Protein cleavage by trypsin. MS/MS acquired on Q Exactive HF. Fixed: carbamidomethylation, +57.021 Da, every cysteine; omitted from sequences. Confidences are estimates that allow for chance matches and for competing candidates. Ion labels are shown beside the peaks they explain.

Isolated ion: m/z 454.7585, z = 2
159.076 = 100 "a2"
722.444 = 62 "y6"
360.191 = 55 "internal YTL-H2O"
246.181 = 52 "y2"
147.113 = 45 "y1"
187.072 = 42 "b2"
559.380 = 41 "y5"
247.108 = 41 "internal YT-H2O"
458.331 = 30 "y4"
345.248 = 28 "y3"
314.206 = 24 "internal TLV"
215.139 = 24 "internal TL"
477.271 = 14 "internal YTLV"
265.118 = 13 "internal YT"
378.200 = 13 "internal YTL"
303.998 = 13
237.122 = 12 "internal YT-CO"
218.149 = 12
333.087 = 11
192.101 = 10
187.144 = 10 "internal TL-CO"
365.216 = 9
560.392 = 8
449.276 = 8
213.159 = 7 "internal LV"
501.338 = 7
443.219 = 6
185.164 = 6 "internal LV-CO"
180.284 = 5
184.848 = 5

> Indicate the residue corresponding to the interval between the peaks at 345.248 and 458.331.
Spacing 113.083 -> leucine or isoleucine (L/I), residue mass 113.084.

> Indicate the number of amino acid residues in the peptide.
The peptide has 8 residues.

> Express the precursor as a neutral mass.
The neutral mass is 907.502 Da, from (m/z − 1.00728) × 2.

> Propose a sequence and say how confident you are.
GEYTLVVK
Estimated probability: 99%

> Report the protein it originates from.
Filamin-A (FLNA, P21333), residues 2624 to 2631.

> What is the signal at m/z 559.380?
The ion y5 gives the peak at m/z 559.380; it corresponds to the last 5 residues (TLVVK), charge 1+.

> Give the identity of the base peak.
The peak at m/z 159.076 belongs to a2, i.e. the first 2 residues (GE), charge 1+, minus CO.